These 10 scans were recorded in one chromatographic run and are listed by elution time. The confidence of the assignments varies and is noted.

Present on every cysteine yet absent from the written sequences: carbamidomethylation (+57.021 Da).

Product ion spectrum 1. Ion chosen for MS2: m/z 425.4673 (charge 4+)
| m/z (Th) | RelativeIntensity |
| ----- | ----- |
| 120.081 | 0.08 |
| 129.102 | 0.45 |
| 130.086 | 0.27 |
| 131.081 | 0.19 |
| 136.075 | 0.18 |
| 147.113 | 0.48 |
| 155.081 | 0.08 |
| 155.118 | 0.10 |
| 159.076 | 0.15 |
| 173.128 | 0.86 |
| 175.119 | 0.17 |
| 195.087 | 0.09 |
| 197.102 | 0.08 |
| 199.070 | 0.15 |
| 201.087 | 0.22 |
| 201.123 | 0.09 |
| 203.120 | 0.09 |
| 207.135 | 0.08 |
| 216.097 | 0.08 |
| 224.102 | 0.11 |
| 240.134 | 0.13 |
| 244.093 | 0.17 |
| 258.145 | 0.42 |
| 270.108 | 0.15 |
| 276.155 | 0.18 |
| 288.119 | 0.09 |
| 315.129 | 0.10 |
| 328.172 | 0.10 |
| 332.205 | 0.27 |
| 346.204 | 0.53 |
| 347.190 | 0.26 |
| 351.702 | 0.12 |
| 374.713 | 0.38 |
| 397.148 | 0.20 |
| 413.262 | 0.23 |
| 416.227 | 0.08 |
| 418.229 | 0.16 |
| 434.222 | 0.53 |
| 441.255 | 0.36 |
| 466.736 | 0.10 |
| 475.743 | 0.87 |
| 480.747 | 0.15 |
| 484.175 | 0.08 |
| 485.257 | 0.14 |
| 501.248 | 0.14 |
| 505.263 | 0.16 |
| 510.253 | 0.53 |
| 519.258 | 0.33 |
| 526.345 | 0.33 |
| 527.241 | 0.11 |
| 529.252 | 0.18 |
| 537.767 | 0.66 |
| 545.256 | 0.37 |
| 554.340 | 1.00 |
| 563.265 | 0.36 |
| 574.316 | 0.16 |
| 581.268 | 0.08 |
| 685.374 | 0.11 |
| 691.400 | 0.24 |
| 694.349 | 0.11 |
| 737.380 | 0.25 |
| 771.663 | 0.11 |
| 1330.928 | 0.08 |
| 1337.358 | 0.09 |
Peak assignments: 554.340 is b5, 475.743 is b9^2, 510.253 is b10-H2O^2, 434.222 is y4, 346.204 is b6^2, 147.113 is y1, 129.102 is y1-H2O, 258.145 is y2-H2O, 374.713 is b7^2, 545.256 is y5-H2O, 563.265 is y5, 441.255 is b4, 519.258 is b10^2, 526.345 is a5, 130.086 is y1-NH3, 347.190 is y3, 691.400 is b6, 413.262 is a4, 201.087 is internal AE, 397.148 is internal HGSD, 131.081 is internal SA-CO, 276.155 is y2, 418.229 is b8^2, 159.076 is internal SA, 270.108 is internal ESA-H2O, 328.172 is b3, 466.736 is b9-H2O^2, 195.087 is internal HG, 288.119 is internal ESA, 197.102 is b2-NH3
Match: GRNIIHGSDSVESAEK
How sure: confident, 99%
Runners-up: none found

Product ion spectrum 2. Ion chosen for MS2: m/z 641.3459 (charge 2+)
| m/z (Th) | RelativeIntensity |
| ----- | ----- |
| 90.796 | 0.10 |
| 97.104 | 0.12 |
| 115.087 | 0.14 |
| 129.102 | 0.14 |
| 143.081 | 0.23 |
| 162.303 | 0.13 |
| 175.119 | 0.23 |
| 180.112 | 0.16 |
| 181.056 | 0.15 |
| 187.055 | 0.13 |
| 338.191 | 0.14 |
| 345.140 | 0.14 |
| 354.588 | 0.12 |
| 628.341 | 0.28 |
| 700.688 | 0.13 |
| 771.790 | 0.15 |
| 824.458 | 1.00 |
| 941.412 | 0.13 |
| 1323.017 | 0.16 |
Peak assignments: 824.458 is y8, 628.341 is y6, 143.081 is b2, 175.119 is y1, 345.140 is b4, 115.087 is a2
Match: AASDLPVPAEGVR
How sure: probable, 90%
Runners-up: none found

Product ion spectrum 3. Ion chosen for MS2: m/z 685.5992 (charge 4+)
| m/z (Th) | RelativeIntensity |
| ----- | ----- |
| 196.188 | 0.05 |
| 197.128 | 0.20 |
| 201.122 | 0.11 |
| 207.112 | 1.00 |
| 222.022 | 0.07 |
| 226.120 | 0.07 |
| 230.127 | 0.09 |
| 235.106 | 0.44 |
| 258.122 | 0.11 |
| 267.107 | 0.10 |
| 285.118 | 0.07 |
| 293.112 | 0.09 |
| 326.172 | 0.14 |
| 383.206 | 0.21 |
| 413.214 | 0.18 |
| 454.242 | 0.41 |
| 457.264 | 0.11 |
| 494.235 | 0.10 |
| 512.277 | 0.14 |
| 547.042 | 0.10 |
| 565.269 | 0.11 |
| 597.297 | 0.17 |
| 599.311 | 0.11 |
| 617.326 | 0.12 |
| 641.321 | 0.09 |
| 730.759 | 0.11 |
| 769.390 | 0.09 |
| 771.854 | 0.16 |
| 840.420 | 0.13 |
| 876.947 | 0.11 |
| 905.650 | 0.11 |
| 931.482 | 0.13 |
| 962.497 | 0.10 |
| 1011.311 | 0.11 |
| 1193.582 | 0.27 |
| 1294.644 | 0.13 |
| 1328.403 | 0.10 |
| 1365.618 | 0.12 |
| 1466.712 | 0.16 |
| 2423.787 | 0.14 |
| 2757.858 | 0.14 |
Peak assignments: 207.112 is y3^2, 235.106 is b2, 454.242 is internal PVWA, 1193.582 is y10, 383.206 is internal PVW, 197.128 is internal PV, 413.214 is y3, 597.297 is y10^2, 1466.712 is y13, 326.172 is internal EPV, 512.277 is y4, 840.420 is y7, 1294.644 is y11, 258.122 is internal WA, 876.947 is y16^2, 267.107 is internal HE, 494.235 is internal QEVH, 769.390 is y6, 641.321 is y5, 230.127 is internal WA-CO, 293.112 is internal YE, 226.120 is internal PQ
Match: AYEPVWAIGTGKTATPQQAQEVHEK
How sure: probable, 90%
Runners-up: none found

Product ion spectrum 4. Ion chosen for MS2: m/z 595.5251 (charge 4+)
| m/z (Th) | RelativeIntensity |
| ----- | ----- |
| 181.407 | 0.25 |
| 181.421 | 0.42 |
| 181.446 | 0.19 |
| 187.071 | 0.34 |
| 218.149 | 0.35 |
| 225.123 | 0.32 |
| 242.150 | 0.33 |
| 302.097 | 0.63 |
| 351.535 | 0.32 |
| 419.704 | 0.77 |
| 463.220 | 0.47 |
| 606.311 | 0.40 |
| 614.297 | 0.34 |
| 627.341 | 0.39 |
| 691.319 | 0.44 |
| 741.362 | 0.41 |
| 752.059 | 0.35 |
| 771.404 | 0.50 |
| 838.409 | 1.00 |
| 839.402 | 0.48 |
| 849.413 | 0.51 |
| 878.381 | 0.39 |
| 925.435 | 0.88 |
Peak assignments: 838.409 is y8, 925.435 is y9, 419.704 is y8^2, 302.097 is internal DAD, 463.220 is y9^2, 691.319 is b6, 741.362 is y7, 218.149 is y2, 187.071 is internal DA
Match: ENRFSGWYDADLSPAGHEEAK
How sure: probable, 90%
Runners-up: none found

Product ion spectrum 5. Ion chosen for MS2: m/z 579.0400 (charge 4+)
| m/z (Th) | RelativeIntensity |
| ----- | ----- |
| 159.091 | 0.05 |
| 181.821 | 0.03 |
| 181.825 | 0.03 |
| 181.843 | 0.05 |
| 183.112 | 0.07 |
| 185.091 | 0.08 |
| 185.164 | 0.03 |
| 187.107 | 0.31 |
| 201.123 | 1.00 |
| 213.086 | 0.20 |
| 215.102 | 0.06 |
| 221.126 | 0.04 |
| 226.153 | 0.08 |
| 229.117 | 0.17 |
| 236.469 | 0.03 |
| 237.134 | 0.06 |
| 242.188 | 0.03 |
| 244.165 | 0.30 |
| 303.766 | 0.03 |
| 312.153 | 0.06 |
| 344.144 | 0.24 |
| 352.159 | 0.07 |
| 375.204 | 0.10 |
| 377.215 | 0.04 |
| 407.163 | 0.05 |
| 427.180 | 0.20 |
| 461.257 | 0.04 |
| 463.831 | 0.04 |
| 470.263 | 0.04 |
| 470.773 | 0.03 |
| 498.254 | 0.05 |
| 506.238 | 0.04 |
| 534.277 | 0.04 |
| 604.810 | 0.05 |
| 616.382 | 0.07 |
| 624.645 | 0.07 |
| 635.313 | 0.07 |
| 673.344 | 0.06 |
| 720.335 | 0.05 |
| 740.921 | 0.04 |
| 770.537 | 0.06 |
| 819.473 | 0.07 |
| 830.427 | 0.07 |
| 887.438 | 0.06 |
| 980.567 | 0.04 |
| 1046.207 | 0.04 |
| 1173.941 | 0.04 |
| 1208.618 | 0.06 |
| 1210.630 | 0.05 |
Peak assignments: 201.123 is a2, 187.107 is internal DV-CO, 244.165 is y2, 344.144 is b3, 427.180 is internal DVPD, 213.086 is internal PD, 229.117 is b2, 375.204 is y3, 185.091 is internal PD-CO, 226.153 is y2-H2O, 616.382 is y5, 352.159 is internal DVH, 237.134 is internal VH, 1208.618 is y10, 215.102 is internal DV, 312.153 is internal DVP, 673.344 is y11^2, 887.438 is y15^2, 407.163 is internal HGPD, 604.810 is y10^2, 159.091 is imm(W), 470.263 is y7^2
Match: DIDVPDVDVHGPDWHLKMPK
How sure: probable, 90%
Runners-up: none found

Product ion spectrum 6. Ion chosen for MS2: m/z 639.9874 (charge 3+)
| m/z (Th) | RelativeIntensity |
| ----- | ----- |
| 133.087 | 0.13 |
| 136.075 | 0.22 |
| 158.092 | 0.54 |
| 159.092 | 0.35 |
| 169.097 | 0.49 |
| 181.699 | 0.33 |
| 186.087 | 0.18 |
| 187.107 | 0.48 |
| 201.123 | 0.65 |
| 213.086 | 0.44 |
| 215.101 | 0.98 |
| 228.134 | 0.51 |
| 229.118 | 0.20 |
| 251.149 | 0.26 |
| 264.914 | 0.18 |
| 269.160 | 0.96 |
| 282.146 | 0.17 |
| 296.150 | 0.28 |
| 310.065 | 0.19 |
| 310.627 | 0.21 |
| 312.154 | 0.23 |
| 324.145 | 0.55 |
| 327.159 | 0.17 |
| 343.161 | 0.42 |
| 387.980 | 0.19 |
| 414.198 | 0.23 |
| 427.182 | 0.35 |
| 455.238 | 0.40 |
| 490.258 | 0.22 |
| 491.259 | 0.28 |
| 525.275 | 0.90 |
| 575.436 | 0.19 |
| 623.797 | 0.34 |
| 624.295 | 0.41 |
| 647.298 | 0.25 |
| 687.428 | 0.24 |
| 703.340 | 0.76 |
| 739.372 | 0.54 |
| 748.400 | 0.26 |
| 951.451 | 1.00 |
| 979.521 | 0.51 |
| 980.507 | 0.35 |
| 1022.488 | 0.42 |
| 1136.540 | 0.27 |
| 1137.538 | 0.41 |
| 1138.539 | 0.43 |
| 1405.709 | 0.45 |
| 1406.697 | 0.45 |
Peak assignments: 215.101 is b2, 269.160 is y2, 703.340 is y12^2, 979.521 is y8, 187.107 is a2, 343.161 is internal DIN, 455.238 is y3, 427.182 is internal PDVD, 159.092 is imm(W), 251.149 is y2-H2O, 312.154 is internal PDV, 414.198 is internal DINA, 490.258 is y8^2
Match: VDINAPDVDVRGPDWHL
How sure: probable, 90%
Runners-up: none found

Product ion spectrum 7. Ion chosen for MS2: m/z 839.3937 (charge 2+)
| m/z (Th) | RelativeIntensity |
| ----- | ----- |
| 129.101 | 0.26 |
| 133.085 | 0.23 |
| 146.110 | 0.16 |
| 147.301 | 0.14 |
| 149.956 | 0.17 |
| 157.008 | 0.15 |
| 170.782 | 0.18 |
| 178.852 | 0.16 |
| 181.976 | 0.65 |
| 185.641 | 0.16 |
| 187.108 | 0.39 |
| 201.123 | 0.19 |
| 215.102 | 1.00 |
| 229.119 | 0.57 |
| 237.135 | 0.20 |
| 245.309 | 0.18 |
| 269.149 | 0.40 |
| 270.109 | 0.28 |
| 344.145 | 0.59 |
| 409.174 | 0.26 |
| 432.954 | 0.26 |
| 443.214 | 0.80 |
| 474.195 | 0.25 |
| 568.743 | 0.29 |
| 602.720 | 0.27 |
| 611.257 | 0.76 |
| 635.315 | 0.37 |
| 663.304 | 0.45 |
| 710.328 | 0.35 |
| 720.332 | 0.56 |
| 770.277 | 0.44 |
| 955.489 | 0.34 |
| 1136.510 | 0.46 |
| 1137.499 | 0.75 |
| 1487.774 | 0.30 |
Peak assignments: 215.102 is b2, 443.214 is b4, 611.257 is y5, 344.145 is internal DID, 1136.510 is y10, 663.304 is internal PDVDVH, 187.108 is a2, 710.328 is y6, 568.743 is y10^2, 270.109 is internal GPD, 474.195 is y4
Match: VDIDVPDVDVHGPDW
How sure: probable, 90%
Runners-up: none found

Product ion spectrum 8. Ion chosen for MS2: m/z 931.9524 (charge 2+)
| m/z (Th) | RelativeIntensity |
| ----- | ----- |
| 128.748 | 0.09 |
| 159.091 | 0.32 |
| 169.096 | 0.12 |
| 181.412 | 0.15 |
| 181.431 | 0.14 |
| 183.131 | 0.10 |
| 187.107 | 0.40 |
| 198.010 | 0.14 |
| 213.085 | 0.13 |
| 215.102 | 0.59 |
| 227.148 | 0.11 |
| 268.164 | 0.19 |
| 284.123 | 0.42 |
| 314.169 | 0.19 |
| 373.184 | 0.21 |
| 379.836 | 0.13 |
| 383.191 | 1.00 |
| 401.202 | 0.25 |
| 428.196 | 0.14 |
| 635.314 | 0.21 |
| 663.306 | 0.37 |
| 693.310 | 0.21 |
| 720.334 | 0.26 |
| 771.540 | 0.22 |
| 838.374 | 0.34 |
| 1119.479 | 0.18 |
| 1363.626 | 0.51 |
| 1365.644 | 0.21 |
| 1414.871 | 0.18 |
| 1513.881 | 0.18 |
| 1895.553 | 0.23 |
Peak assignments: 383.191 is b4-H2O, 215.102 is b2, 1363.626 is y12, 187.107 is a2, 663.306 is internal PDVDVH, 838.374 is y7, 159.091 is imm(W), 401.202 is b4, 314.169 is b3, 213.085 is internal PD
Match: VDVSVPDVDVHGPDWNL
How sure: probable, 90%
Runners-up: none found

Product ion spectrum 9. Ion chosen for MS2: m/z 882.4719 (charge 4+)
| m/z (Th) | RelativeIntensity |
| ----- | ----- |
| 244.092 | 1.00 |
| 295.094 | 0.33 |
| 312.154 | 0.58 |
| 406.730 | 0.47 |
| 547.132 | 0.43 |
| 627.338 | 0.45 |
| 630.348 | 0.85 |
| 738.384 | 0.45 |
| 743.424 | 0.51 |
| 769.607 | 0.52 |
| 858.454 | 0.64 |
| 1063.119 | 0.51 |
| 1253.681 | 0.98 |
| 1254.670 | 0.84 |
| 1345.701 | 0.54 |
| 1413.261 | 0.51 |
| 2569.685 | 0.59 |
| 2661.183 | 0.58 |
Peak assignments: 244.092 is b3, 1253.681 is y13, 630.348 is y6, 858.454 is y8, 743.424 is y7, 627.338 is y13^2
Match: GADFLVTEVENGGSLGSKKGVNLPGAAVDLPAVSEK isolated at M+1
How sure: possible, 55%
Runners-up: GADFLVTEVEN[Deamidated]GGSLGSKKGVNLPGAAVDLPAVSEK (unlikely, 5%)

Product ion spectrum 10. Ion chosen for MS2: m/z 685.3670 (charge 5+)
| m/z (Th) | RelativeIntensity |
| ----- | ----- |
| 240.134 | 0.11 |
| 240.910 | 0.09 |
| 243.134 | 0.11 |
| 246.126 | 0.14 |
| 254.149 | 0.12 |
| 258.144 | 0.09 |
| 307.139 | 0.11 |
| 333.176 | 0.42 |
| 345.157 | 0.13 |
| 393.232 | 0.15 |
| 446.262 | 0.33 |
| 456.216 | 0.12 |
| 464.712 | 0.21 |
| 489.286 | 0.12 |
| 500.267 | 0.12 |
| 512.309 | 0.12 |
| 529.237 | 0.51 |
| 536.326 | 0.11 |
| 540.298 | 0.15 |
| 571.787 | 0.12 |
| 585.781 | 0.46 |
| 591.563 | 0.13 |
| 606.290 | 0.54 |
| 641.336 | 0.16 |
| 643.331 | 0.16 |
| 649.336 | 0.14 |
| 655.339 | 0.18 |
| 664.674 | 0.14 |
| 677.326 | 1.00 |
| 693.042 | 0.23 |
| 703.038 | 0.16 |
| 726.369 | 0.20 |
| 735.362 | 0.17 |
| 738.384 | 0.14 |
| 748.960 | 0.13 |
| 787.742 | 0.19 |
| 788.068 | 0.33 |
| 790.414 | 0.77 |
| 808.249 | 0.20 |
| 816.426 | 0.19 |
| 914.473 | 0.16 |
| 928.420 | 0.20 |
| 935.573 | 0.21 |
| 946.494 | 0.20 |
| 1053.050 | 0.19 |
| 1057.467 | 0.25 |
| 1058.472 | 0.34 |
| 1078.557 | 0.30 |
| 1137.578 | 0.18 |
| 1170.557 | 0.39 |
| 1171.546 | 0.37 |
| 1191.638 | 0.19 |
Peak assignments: 677.326 is y6, 790.414 is y7, 606.290 is y5, 529.237 is b9^2, 585.781 is b10^2, 333.176 is y3, 1170.557 is b10, 1058.472 is b9+i, 446.262 is y4, 1057.467 is b9, 464.712 is b8^2, 946.494 is y9, 928.420 is b8, 726.369 is b6, 787.742 is b22^3, 393.232 is b3, 540.298 is b4, 345.157 is internal IAC, 512.309 is a4, 243.134 is internal EL, 258.144 is y2-H2O
Match: RHVFGESDELIGQKVSHALAEGLGVIACIGEK isolated at M+3
How sure: probable, 85%
Runners-up: RHVFGESDELIGQ[Deamidated]KVSHALAEGLGVIACIGEK isolated at M+2 (unlikely, 5%)

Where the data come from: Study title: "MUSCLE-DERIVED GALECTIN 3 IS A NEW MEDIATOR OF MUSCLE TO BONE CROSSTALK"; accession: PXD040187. Sample from Mus musculus. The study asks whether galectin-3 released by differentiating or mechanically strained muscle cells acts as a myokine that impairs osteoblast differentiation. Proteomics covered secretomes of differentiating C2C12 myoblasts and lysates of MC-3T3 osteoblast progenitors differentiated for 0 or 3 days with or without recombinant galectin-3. Cell proteins acetone-precipitated, dissolved in urea, trypsin-digested, reduced with DTT, alkylated with IAA, C18 cleanup; C18 Hypersil Gold 90 min gradient; Q Exactive DDA top7, CID with ion-trap fragment spectra; spectral counting. The proteins were cleaved with trypsin. The measurements were made on Q Exactive.